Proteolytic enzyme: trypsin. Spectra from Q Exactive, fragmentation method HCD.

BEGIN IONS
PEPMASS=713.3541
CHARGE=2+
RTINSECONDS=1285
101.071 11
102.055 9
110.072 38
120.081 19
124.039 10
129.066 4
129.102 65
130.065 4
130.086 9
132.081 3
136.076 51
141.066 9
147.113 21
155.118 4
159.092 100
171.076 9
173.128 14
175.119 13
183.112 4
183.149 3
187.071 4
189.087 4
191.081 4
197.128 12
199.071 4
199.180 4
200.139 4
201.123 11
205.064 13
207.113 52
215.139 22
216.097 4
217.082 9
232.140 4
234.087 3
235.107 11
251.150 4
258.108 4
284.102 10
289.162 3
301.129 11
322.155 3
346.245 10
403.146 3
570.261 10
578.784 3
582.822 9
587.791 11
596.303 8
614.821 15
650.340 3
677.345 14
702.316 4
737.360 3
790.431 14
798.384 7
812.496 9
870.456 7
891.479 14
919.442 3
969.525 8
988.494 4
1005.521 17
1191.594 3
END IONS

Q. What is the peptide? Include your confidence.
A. AYWNTLSEDAKK (prob. 99%)

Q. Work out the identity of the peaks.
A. immonium E at 102.055, y1-H2O at 129.102, y1-NH3 at 130.086, immonium Y at 136.076, y1 at 147.113, immonium W at 159.092, int(LS-CO) at 173.128, int(LS-H2O) at 183.112, int(DA) at 187.071, int(SE-CO) at 189.087, int(TL-H2O) at 197.128, int(SE-H2O) at 199.071, int(AK) at 200.139, int(LS) at 201.123, a2 at 207.113, int(TL) at 215.139, int(NT) at 216.097, int(SE) at 217.082, b2 at 235.107, int(WN) at 301.129, y3 at 346.245, int(SEDA) at 403.146, y10-NH3²⁺ at 587.791, y10²⁺ at 596.303, y6 at 677.345, y7 at 790.431, y8 at 891.479, y9-NH3 at 988.494, y9 at 1005.521, y10 at 1191.594

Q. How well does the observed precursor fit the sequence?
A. We calculate m/z 713.3541, so the error is 0.0 ppm.

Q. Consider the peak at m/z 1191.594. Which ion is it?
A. Peak m/z 1191.594 -> y10: the last 10 residues (WNTLSEDAKK), charge 1+.

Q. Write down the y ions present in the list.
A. y1, y3, y6, y7, y8, y9 and y10.

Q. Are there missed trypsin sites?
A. No cut occurred after K11, so the count is 1.